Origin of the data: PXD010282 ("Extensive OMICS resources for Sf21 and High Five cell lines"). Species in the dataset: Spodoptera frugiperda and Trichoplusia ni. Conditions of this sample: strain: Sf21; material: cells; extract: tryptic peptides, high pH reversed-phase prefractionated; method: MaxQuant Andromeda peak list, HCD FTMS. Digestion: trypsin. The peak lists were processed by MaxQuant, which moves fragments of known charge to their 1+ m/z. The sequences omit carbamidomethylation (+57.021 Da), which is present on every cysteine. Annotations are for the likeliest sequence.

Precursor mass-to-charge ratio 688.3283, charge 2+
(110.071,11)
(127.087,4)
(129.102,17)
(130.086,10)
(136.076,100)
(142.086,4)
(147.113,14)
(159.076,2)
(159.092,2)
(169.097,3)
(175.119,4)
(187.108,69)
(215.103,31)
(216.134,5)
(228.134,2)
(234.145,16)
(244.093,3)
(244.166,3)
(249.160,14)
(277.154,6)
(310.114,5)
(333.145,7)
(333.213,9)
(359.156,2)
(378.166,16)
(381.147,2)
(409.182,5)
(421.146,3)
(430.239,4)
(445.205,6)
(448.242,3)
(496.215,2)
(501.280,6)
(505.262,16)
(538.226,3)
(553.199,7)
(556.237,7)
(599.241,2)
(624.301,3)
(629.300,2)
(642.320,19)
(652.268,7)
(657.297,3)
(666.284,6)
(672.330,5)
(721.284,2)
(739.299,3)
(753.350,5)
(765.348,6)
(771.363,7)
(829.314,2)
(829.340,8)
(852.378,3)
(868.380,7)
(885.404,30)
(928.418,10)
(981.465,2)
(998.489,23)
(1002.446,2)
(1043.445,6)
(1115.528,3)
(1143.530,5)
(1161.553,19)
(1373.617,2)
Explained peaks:
- immonium H, 110.071
- y1-H2O, 129.102
- y1-NH3, 130.086
- immonium Y, 136.076
- y1, 147.113
- a2, 187.108
- b2, 215.103
- y2-H2O, 216.134
- int. LN, 228.134
- y2, 234.145
- int. NE, 244.093
- int. YL-CO, 249.160
- int. YL, 277.154
- int. HGD, 310.114
- y3, 333.213
- int. GDVS, 359.156
- b3, 378.166
- int. HGDV, 409.182
- y4, 448.242
- y5, 505.262
- y6, 642.320
- y7-H2O, 753.350
- y7, 771.363
- y8-NH3, 868.380
- y8, 885.404
- b8, 928.418
- y9-NH3, 981.465
- y9, 998.489
- b9, 1043.445
- y10, 1161.553
Leading candidate: DVYLNEHGDVSK [0.99]
Formula: C59H90N16O22
Monoisotopic mass: 1374.6416 Da
Error: +0.4 ppm
Share of listed intensity explained: 78%
Backbone bonds with an ion: 10 of 11
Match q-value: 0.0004
Observed mass: 1374.642 Da